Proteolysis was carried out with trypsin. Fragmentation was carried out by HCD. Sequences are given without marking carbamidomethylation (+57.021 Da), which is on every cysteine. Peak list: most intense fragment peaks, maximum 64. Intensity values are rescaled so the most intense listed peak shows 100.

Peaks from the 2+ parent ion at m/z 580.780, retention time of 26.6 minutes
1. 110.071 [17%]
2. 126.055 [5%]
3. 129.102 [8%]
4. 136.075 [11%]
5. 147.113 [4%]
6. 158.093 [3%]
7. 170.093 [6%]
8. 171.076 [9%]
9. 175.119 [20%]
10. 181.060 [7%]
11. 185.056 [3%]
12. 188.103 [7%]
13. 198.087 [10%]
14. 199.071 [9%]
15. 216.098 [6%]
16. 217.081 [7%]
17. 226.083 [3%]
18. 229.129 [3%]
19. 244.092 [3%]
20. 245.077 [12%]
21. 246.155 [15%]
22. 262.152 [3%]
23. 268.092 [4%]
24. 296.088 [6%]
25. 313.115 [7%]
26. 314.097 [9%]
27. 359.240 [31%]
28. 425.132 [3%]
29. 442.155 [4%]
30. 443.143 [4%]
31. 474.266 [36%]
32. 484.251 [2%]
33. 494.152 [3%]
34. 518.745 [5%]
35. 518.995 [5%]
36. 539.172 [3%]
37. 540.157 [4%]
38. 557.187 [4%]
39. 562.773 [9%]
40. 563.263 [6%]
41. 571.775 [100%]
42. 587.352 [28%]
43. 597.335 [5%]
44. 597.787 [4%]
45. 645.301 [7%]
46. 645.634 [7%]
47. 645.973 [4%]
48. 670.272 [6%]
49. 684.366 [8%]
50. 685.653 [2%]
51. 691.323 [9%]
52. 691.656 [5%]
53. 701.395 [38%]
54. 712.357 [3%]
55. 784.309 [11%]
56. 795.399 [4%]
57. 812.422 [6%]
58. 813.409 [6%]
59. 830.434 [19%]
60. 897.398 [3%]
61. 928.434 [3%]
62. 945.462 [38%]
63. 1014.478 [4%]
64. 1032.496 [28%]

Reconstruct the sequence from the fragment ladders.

Precursor record: m/z 580.780 | charge 2+ | neutral mass 1159.545 Da.

y ladder from the C-terminus, baseline water + proton = 19.018:
y1 175.119: +156.101 = R
y2 246.155: +71.036 = A
y3 359.240: +113.085 = L/I
y4 474.266: +115.026 = D
y5 587.352: +113.086 = L/I
y6 701.395: +114.043 = N
y7 830.434: +129.039 = E
y8 945.462: +115.028 = D
y9 1032.496: +87.034 = S
Last y ion to MH+: 128.06 = Q

Calculated mass 1159.547 Da; matched peptide QSDENLDLAR. The masses do not tell L from I, so that choice is not read from the ladders.

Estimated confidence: 0.99
Annotated peaks: {"571.775": "parent-H2O 2+", "945.462": "y8", "701.395": "y6", "474.266": "y4", "359.240": "y3", "1032.496": "y9", "587.352": "y5", "175.119": "y1", "830.434": "y7", "246.155": "y2", "245.077": "internal DE", "784.309": "b7-H2O", "198.087": "b2-H2O", "314.097": "b3-NH3", "199.071": "b2-NH3", "684.366": "y6-NH3", "188.103": "a2", "313.115": "b3-H2O", "217.081": "internal DE-CO", "216.098": "b2", "813.409": "y7-NH3", "812.422": "y7-H2O", "670.272": "b6-NH3", "443.143": "b4-NH3", "1014.478": "y9-H2O", "442.155": "b4-H2O", "557.187": "b5-NH3", "244.092": "internal EN", "928.434": "y8-NH3", "897.398": "b8-H2O", "158.093": "y1-NH3", "229.129": "y2-NH3", "226.083": "internal EN-H2O"}